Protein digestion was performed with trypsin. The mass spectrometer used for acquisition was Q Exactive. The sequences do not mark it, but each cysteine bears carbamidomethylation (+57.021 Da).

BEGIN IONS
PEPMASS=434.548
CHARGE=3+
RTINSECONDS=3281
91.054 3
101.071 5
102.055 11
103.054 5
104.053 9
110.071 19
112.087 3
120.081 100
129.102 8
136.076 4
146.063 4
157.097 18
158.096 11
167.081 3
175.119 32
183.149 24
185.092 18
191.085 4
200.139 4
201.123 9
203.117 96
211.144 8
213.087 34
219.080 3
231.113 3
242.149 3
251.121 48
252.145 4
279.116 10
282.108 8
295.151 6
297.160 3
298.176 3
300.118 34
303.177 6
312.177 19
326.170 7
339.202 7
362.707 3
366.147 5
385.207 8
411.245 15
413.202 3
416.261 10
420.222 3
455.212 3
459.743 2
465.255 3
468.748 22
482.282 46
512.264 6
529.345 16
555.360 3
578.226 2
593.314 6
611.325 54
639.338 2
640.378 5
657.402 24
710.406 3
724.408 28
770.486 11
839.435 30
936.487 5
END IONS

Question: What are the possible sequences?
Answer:
1) FMSPDIEAVHR 0.99

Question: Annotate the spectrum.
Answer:
* 102.06 = immonium E
* 104.05 = immonium M
* 110.07 = immonium H
* 112.09 = immonium R-NH3
* 120.08 = immonium F
* 157.10 = SP-CO internal
* 167.08 = SP-H2O internal
* 175.12 = y1
* 185.09 = SP internal
* 191.09 = MS-CO internal
* 213.09 = PD internal
* 219.08 = MS internal
* 251.12 = a2
* 279.12 = b2
* 282.11 = SPD-H2O internal
* 295.15 = y2-NH3
* 297.16 = y5-H2O++
* 300.12 = SPD internal
* 312.18 = y2
* 326.17 = PDI internal
* 362.71 = y6++
* 366.15 = b3
* 411.25 = y3
* 413.20 = SPDI internal
* 420.22 = y7++
* 455.21 = PDIE internal
* 459.74 = y8-H2O++
* 465.26 = y4-NH3
* 468.75 = y8++
* 482.28 = y4
* 512.26 = y9++
* 578.23 = b5
* 593.31 = y5-H2O
* 611.33 = y5
* 724.41 = y6
* 839.44 = y7
* 936.49 = y8